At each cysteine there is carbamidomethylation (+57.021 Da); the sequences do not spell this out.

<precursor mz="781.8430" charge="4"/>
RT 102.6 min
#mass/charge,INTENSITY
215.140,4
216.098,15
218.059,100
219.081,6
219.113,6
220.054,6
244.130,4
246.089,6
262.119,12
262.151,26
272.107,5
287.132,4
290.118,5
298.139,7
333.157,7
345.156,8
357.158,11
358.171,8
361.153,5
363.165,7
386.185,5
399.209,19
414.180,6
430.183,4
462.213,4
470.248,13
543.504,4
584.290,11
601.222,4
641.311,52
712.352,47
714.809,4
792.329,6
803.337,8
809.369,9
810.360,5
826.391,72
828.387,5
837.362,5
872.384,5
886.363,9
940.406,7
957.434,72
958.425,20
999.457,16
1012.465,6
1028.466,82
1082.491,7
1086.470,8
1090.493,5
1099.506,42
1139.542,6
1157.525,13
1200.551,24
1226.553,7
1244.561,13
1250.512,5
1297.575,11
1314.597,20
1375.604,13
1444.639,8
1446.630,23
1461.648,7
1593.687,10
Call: GCPVCEDRELSASMAFNTAAMNAGNAHSR
Confidence: 0.99
Elemental formula: C124H198N42O45S4; Calculated monoisotopic mass: 3123.3379 Da; Precursor mass error: +1.6 ppm; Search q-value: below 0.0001; Protein match: Treble clef zinc finger domain-containing protein (LtaPh_3431800, A0A640KTN6); Residues: 152-180; Neutral mass: 3123.343 Da
What each peak is: 262.151: y2, 399.209: y3, 470.248: y4, 584.290: y5, 641.311: y6, 712.352: y7, 826.391: y8, 957.434: y9, 1028.466: y10, 1099.506: y11, 1200.551: y12, 1314.597: y13, 218.059: b2, 414.180: b4, 809.369: y8-NH3, 940.406: y9-NH3, 1297.575: y13-NH3, 1444.639: y14-NH3, 386.185: a4, 216.098: internal NT, 219.081: internal SM, 219.113: internal AF, 244.130: internal TAA, 246.089: internal MN, 262.119: internal FN, 272.107: internal ASM-H2O, 287.132: internal NTA, 290.118: internal ASM, 333.157: internal AFN, 345.156: internal FNT-H2O, 357.158: internal CPV, 358.171: internal NTAA, 361.153: internal ASMA, 363.165: internal FNT

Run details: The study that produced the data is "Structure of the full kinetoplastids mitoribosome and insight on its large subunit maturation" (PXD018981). Species in the dataset: Leishmania tarentolae and Trypanosoma cruzi cruzi. Proteolysis: trypsin. Precursors were fragmented using HCD; instrument: Q Exactive.